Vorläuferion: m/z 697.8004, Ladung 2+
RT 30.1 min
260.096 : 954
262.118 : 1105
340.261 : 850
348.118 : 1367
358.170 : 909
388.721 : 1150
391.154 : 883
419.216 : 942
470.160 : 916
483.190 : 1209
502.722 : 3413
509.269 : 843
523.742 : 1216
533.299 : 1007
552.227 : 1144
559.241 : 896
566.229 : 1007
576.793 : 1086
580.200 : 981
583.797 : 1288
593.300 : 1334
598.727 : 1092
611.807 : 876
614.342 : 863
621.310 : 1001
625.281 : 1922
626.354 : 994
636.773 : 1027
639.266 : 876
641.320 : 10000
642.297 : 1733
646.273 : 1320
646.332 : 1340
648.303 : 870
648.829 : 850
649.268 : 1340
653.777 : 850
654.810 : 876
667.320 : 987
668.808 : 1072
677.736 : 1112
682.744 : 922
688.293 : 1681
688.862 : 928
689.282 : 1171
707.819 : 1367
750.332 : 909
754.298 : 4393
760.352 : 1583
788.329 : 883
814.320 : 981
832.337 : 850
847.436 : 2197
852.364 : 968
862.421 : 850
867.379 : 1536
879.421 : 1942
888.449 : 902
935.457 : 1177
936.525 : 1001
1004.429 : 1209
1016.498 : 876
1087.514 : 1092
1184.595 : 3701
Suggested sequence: NFEHLN(+0.98)SDFDR - 0.98
PTMs: deamidation on N6
Chemical formula: C60H83N17O22
Calculated monoisotopic mass: 1393.5899 Da
Precursor mass error: -2.6 ppm
Share of listed intensity explained: 18%
Bond coverage: 6 of 10
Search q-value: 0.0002
Protein: NADP-dependent malic enzyme (ME1, P48163)
Location: 61-71
Protein's organism: Homo sapiens
Neutral mass: 1393.586 Da
Residues whose order the peaks leave open: N1-F2, D8-R11
Peak labels: 552.227 y4; 639.266 y5 +S; 754.298 y6 +N(+0.98); 867.379 y7 +L; 1004.429 y8 +H; 502.722 y8²⁺; 262.118 b2 +NF; 391.154 b3 +E; 689.282 precursor-NH3²⁺

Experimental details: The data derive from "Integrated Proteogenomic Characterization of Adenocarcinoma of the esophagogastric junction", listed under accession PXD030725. The biological material was derived from Homo sapiens. The proteins underwent trypsin digestion. Instrument: autoflex.